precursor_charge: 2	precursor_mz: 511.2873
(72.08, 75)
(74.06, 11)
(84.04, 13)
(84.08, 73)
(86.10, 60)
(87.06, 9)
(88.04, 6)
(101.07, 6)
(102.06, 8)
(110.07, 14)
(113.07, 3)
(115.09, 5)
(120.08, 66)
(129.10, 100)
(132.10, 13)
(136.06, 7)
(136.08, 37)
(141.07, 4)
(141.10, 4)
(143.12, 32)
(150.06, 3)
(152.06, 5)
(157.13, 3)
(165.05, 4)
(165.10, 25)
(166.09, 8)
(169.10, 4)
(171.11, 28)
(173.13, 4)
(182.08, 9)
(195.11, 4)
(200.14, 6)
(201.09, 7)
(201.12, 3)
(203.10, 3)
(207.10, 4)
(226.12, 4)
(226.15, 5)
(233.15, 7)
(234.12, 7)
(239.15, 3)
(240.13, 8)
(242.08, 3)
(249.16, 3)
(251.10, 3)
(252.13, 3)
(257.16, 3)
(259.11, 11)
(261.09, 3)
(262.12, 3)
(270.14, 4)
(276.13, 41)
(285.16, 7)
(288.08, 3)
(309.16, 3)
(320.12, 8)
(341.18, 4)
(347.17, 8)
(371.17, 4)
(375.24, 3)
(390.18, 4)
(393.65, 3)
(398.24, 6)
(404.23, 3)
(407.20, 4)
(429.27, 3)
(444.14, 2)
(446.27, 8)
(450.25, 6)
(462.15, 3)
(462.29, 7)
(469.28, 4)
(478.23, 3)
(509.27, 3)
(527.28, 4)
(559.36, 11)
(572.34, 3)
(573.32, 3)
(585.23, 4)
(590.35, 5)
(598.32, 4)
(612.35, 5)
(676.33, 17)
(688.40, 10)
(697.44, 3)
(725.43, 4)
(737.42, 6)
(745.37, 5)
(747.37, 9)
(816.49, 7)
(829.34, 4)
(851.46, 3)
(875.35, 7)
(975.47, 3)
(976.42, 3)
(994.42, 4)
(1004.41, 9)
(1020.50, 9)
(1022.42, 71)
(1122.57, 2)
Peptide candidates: {"VANFQKTTL": "near certain"}
Elemental formula: C46H76N12O14 | Precursor error: -0.3 ppm | Intensity explained: 40% | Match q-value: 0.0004 | Measured neutral mass: 1020.560 Da | Order taken from the database: V1-A2, K6-T7
Interpreted peaks: 132.10: y1; 233.15: y2; 462.29: y4; 590.35: y5; 737.42: y6; 851.46: y7; 171.11: b2; 285.16: b3; 572.34: y5-H2O; 573.32: y5-NH3; 143.12: a2; 257.16: a3; 390.18: int. NFQ; 404.23: int. FQK; 72.08: Imm-V; 74.06: Imm-T; 84.04: Imm-Q-NH3; 84.08: Imm-K-NH3; 86.10: Imm-L/I; 87.06: Imm-N; 101.07: Imm-Q; 120.08: Imm-F

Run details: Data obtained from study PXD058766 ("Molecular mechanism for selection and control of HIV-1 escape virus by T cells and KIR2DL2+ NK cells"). Species listed for the study: Homo sapiens and Human immunodeficiency virus 1. Sample details: strain: CD4.221-C*12:02; material: B lymphoblastoid cells; treatment: HIV-1 NL4-3 PolV472A infection; genotype: virus Pol V472A mutant; time: 3 days post infection; extract: HLA class I peptides (W6/32 immunoprecipitation); fraction: even fraction pool. These peptides were analyzed without prior protease digestion. MS instrument: Q Exactive HF.